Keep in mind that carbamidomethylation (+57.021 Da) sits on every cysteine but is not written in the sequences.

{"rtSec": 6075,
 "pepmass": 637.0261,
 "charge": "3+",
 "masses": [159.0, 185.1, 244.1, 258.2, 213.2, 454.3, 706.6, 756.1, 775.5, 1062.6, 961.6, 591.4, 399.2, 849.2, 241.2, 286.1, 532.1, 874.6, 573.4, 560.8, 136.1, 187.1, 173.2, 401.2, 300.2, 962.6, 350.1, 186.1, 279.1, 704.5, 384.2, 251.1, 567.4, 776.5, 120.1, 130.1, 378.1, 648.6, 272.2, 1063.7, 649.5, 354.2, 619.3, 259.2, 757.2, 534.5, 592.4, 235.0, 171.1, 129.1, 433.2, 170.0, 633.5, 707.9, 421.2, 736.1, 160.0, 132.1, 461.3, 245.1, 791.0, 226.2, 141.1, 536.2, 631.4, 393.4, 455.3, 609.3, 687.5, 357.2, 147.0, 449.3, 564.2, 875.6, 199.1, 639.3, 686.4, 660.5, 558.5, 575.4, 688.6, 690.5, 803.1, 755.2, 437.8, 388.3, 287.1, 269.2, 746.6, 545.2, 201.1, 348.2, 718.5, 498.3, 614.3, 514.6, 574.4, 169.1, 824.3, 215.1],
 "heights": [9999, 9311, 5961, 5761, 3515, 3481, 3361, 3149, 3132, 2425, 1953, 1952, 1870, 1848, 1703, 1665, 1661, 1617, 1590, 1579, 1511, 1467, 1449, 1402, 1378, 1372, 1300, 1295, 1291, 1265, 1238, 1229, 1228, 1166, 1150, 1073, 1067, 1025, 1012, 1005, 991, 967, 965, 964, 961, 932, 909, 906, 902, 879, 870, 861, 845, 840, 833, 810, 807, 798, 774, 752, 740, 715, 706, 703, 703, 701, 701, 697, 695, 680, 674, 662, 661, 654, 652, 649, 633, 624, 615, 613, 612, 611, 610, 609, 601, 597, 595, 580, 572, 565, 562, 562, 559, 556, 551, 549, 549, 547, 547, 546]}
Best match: VLWVDYATSVALHPIPK [99%]
PTMs: none; Precursor mass error: +2.9 ppm; Intensity explained: 54%; Backbone bonds with an ion: 15 of 16; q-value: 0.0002; Measured neutral mass: 1908.056 Da
Assignments:
y1: 147.0
y2: 244.1
y3: 357.2
y4: 454.3
y5: 591.4
y6: 704.5
y7: 775.5
y7(2+): 388.3
y8: 874.6
y8(2+): 437.8
y9: 961.6
y10: 1062.6
y10(2+): 532.1
y11(2+): 567.4
y12(3+): 433.2
y13(2+): 706.6
y14(2+): 756.1
y15(2+): 849.2
b2: 213.2
b3: 399.2
b4: 498.3
y1-NH3: 130.1
y2-H2O: 226.2
y5-H2O: 573.4
y6-H2O: 686.4
a2: 185.1
immonium Y: 136.1
immonium W: 159.0
y4+i: 455.3
y5+i: 592.4
y7+i: 776.5
y8+i: 875.6
y9+i: 962.6
y10+i: 1063.7

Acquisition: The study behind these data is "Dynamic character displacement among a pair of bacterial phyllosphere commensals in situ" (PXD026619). Species in the dataset: Rhizobium sp. Leaf68 and Sphingomonas sp. Leaf257. Proteins were subjected to digestion with trypsin. Note that the data were acquired on Orbitrap Fusion with HCD fragmentation. MS2 resolution: low (0.5 m/z tolerance).